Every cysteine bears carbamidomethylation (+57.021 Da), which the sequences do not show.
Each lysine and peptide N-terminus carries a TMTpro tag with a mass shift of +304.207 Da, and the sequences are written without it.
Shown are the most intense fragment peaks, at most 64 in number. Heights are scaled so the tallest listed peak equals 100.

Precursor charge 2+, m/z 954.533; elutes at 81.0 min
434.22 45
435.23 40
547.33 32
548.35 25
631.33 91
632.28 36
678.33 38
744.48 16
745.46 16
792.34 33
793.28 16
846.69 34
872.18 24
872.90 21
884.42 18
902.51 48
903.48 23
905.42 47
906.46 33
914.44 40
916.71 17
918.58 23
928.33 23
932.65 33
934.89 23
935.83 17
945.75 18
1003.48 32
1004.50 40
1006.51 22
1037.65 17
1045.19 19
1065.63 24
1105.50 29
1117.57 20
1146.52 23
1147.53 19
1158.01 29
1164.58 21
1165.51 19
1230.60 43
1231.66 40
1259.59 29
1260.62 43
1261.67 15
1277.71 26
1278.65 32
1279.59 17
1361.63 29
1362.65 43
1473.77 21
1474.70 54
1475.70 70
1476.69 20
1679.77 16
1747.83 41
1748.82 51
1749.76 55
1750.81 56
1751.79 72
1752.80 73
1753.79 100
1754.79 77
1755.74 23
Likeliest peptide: ELMNLTGTIPVPYR
How sure: 0.99
Could also be: -
Mods: only the fixed ones | Chemical formula: C80[13C]7H143N19[15N]2O24S | Explained intensity: 44% | Cleavages seen: 9 of 13 | Protein: Tumor susceptibility gene 101 protein (TSG101, Q99816) | Position in protein: 51-64 | Neutral mass: 1907.051 Da
Fragment ions: [(434.22, "b1"), (435.23, "y3"), (547.33, "b2"), (631.33, "y5"), (632.28, "y5 isotope"), (678.33, "b3"), (744.48, "y6"), (792.34, "b4"), (793.28, "b4 isotope"), (884.42, "y8-H2O"), (902.51, "y8"), (903.48, "y8 isotope"), (905.42, "b5"), (906.46, "b5 isotope"), (945.75, "prec-H2O++"), (1003.48, "y9"), (1006.51, "b6"), (1146.52, "b8-H2O"), (1164.58, "b8"), (1165.51, "b8 isotope"), (1230.60, "y11"), (1231.66, "y11 isotope"), (1259.59, "b9-H2O"), (1260.62, "b9-NH3"), (1261.67, "b9-NH3 isotope"), (1277.71, "b9"), (1361.63, "y12"), (1473.77, "b11"), (1474.70, "y13")]

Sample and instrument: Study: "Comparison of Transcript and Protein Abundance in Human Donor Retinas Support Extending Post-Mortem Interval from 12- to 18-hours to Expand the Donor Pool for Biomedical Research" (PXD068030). The sample was prepared from Homo sapiens. Sample conditions: material: retina (macular punch inferior to fovea); mixed in multiplex: post-mortem interval 12 h and 18 h, 7 donors; fraction: high pH fraction 31% acetonitrile. Digested with trypsin. The spectra come from Orbitrap Eclipse, and fragmentation was by CID. Fragments were measured at unit resolution, so match them within 0.5 m/z.